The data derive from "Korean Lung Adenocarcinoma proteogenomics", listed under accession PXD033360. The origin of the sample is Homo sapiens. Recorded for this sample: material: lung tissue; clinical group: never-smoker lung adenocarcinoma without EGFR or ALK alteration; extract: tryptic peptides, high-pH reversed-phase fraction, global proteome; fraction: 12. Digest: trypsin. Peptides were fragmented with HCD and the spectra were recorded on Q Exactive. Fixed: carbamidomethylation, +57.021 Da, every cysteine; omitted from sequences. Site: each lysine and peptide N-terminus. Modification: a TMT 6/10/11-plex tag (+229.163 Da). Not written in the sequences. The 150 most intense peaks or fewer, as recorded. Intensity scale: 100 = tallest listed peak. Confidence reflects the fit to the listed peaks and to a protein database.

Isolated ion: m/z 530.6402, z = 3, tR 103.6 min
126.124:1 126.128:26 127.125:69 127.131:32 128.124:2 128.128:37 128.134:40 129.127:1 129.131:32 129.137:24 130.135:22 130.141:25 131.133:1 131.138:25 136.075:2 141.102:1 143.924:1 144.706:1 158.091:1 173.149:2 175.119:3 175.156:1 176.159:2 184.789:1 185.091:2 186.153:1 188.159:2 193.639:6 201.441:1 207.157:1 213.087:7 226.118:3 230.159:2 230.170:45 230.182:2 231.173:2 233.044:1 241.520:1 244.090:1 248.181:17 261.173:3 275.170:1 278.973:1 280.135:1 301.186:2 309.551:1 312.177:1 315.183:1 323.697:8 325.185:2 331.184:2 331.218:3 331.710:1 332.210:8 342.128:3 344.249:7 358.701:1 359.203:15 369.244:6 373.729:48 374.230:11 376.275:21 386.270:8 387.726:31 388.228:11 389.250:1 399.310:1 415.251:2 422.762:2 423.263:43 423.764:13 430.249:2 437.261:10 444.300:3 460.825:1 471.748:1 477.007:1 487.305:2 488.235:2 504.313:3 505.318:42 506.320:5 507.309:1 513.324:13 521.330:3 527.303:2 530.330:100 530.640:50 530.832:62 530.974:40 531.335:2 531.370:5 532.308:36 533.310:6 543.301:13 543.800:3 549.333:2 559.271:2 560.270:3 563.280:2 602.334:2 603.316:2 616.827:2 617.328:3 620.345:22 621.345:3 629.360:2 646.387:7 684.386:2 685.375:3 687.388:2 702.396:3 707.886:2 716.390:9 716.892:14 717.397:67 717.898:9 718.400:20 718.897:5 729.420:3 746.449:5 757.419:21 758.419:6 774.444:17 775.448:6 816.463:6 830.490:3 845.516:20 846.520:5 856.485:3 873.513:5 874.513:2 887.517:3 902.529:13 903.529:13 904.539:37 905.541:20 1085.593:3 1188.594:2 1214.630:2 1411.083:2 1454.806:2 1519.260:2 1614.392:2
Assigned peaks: reporter ion at 126.12 | reporter ion at 126.13 | reporter ion at 127.13 | reporter ion at 127.13 | reporter ion at 128.12 | reporter ion at 128.13 | reporter ion at 128.13 | reporter ion at 129.13 | reporter ion at 129.13 | reporter ion at 129.14 | reporter ion at 130.14 | reporter ion at 130.14 | reporter ion at 131.13 | reporter ion at 131.14 | immonium Y at 136.08 | int. PD-CO at 185.09 | b1(2+) at 193.64 | int. PD at 213.09 | int. PQ at 226.12 | tag ion at 230.17 | tag ion+i at 231.17 | b2(2+) at 275.17 | b3-NH3(2+) at 315.18 | b3(2+) at 323.70 | int. PQV at 325.19 | int. PDE at 342.13 | y4(2+) at 359.20 | y1 at 376.28 | b1 at 386.27 | b4(2+) at 387.73 | b4(2+)+i at 388.23 | b5(2+) at 437.26 | y2-H2O at 487.31 | y2 at 505.32 | y2+i at 506.32 | p(3+) at 530.64 | p(3+)+i at 530.97 | b2-NH3 at 532.31 | b2-NH3+i at 533.31 | b7(2+) at 543.30 | b7(2+)+i at 543.80 | b2 at 549.33 | y3-H2O at 602.33 | y3-NH3 at 603.32 | y3 at 620.35 | y3+i at 621.35 | b3-NH3 at 629.36 | b3 at 646.39 | y4 at 717.40 | y4+i at 718.40 | a4 at 746.45 | b4-NH3 at 757.42 | b4-NH3+i at 758.42 | b4 at 774.44 | b4+i at 775.45 | y5 at 816.46 | a5 at 845.52 | a5+i at 846.52 | b5-NH3 at 856.49 | b5 at 873.51 | b5+i at 874.51 | b7 at 1085.59 | b8 at 1214.63
Leading candidate: RYPQVPDEK [99%]
Theoretical neutral mass: 1588.8979 Da
Precursor mass error: +0.6 ppm
Cleavages seen: 8 of 8
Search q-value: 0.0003
Neutral mass: 1588.899 Da